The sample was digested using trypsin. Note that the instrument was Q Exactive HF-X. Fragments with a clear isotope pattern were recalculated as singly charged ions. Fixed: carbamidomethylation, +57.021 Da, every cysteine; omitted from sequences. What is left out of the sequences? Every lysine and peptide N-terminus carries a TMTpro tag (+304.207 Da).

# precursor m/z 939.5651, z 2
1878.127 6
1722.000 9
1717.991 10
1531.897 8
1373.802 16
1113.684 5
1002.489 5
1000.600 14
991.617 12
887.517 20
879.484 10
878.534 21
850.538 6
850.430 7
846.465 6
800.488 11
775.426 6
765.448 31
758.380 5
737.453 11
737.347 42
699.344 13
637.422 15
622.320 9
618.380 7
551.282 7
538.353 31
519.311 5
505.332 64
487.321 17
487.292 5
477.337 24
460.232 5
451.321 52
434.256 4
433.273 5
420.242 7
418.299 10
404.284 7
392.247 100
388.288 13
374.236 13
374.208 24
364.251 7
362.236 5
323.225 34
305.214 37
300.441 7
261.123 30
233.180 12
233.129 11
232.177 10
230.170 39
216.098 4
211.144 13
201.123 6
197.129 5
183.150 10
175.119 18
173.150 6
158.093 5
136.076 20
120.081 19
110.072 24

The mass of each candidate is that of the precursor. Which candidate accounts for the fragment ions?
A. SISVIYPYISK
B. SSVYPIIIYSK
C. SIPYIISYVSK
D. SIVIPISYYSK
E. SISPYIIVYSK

Option C, SIPYIISYVSK. Tally of matched b and y ions: 5 for A, 3 for B, 13 for C, 5 for D and 6 for E.

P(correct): 99%
Identified fragments:
  451.32 y1 +K
  538.35 y2 +S
  637.42 y3 +V
  800.49 y4 +Y
  887.52 y5 +S
  1000.60 y6 +I
  1113.68 y7 +I
  1373.80 y9 +PY
  392.25 b1 +S
  505.33 b2 +I
  765.45 b4 +PY
  878.53 b5 +I
  991.62 b6 +I
  487.32 b2-H2O
  364.25 a1
  477.34 a2
  737.45 a4
  850.54 a5
  1878.13 parent
  183.15 int IP-CO
  201.12 int IS
  211.14 int IP
  233.13 int PY-CO
  261.12 int PY
  374.21 int IPY
  487.29 int IPYI
  136.08 imm(Y)
  305.21 cleaved tag